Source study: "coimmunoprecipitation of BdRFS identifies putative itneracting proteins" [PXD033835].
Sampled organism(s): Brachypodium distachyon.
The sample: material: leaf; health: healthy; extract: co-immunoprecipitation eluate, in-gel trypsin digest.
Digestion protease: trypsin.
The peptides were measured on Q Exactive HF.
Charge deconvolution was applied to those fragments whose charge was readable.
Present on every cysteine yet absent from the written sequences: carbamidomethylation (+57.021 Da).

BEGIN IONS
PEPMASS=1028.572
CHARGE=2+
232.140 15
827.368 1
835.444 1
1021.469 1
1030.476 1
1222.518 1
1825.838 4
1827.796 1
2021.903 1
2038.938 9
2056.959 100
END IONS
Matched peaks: no ion series assigned
Peptide: IVAVGTDSKGNINIEELRK
Match confidence: about even
Observed mass: 2055.129 Da